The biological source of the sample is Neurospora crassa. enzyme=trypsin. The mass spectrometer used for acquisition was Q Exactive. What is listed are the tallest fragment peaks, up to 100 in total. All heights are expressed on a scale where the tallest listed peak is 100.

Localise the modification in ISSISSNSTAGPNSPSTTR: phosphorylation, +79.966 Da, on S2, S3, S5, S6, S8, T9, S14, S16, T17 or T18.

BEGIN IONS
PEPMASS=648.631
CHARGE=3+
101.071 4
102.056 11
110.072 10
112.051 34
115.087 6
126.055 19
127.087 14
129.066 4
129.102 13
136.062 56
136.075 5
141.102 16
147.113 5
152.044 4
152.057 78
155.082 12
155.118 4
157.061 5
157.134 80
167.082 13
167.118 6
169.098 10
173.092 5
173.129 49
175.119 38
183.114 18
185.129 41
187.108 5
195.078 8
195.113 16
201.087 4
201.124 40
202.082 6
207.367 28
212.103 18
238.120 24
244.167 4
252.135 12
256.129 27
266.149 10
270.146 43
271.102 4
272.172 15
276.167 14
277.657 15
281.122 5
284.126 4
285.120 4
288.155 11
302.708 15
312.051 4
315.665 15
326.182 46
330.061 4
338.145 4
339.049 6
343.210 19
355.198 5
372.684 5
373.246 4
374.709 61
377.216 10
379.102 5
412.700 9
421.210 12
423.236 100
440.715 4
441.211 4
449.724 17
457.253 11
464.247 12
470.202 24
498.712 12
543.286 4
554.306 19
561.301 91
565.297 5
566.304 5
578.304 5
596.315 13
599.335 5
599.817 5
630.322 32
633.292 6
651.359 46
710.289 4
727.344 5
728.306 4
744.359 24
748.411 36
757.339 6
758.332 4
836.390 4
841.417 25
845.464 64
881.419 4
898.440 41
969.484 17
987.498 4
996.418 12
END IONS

The modification is placed on S14, which gives ISSISSNSTAGPNS(ph)PSTTR. S14 fits y4 at 464.247 and y5 at 561.301; the alternative, S16, fails to. The modification must be on S14, not on T17, to fit y3 at 377.216, y4 at 464.247 and y5 at 561.301. The evidence from y2 at 276.167, y4 at 464.247 and y5 at 561.301 fits S14 and not T18.

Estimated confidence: 0.99
Peak identities: 561.301 y5, 173.129 a2, 270.146 b3-H2O, 898.440 y9-H3PO4, 201.124 b2, 175.119 y1, 630.322 y6-H3PO4, 841.417 y8-H3PO4, 470.202 y8^2, 744.359 y7-H3PO4, 183.114 b2-H2O, 969.484 y10-H3PO4, 449.724 y9-H3PO4^2, 315.665 y6-H3PO4^2, 276.167 y2, 996.418 y9, 421.210 y8-H3PO4^2, 464.247 y4, 498.712 y9^2, 288.155 b3, 377.216 y3, 372.684 y7-H3PO4^2, 379.102 int(PNS(ph)), 710.289 y6-H2O, 543.286 y5-H2O, 728.306 y6